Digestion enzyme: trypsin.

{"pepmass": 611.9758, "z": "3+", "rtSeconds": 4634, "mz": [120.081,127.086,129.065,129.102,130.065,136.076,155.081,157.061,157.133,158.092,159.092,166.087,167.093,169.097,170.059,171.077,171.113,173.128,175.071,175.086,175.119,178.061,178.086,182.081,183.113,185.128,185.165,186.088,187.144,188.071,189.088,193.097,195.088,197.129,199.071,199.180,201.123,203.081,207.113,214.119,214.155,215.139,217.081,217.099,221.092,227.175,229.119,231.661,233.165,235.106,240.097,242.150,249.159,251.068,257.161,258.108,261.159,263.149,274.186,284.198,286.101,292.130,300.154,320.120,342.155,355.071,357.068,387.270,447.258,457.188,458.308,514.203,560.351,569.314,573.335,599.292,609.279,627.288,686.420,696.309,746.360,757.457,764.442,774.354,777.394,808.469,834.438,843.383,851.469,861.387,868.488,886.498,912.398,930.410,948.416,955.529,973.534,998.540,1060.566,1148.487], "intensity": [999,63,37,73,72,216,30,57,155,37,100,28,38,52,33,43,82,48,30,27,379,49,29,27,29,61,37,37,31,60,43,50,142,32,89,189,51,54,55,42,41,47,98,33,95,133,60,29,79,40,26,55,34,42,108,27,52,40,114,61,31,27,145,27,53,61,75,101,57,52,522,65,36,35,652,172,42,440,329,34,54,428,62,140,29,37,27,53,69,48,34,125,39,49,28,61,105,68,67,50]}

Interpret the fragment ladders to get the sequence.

The precursor ion (m/z 611.9758, charge 3+) has a neutral mass of 1832.906 Da.

For the y series, read from the C-terminus and start from water plus a proton (19.018):
y1 175.119: +156.101 = R
y2 274.186: +99.067 = V
y3 387.270: +113.084 = L/I
y4 458.308: +71.038 = A
y5 573.335: +115.027 = D
y6 686.420: +113.085 = L/I
y7 757.457: +71.037 = A
y8 886.498: +129.041 = E
y9 973.534: +87.036 = S
y10 1060.566: +87.032 = S
What is left from the last y ion to MH+: 773.35 = a gap, not read here

b ladder (N-terminus first), start = proton (1.007):
b2 195.088: +194.081 = a gap that fits G + H (order open)
b3 342.155: +147.067 = F
b4 457.188: +115.033 = D
b5 514.203: +57.015 = G
b6 627.288: +113.085 = L/I
b7 774.354: +147.066 = F
b8 861.387: +87.033 = S
b9 948.416: +87.029 = S
b11 1148.487: +200.071 = a gap that fits A + E, or C + P (order open)

These steps get as far as (194.081 Da)FDGLFSSEALDALVR, leaving the gaps open. I and L are not distinguished.

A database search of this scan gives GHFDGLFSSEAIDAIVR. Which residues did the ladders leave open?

The gap of 194.081 is GH, calculated 194.080.
Its calculated mass is 1832.906 Da, and the precursor gives 1832.906.

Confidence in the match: 0.99
Interpreted peaks:
immonium F	120.081
SS-H2O internal	157.061
AI-CO internal	157.133
y1-NH3	158.092
a2	167.093
GL internal	171.113
SS internal	175.071
y1	175.119
AI internal	185.128
SE-CO internal	189.088
b2	195.088
SE-H2O internal	199.071
ID-CO internal	201.123
FS-CO internal	207.113
SE internal	217.081
ID internal	229.119
LF-CO internal	233.165
FS internal	235.106
y2-NH3	257.161
LF internal	261.159
y2	274.186
AIV internal	284.198
AID internal	300.154
b3	342.155
y3	387.270
b4	457.188
y4	458.308
b5	514.203
y5	573.335
a6	599.292
b6-H2O	609.279
b6	627.288
y6	686.420
a7	746.360
y7	757.457
b7	774.354
b8-H2O	843.383
b8	861.387
y8-H2O	868.488
y8	886.498
b9-H2O	930.410
b9	948.416
y9-H2O	955.529
y9	973.534
y10	1060.566
b11	1148.487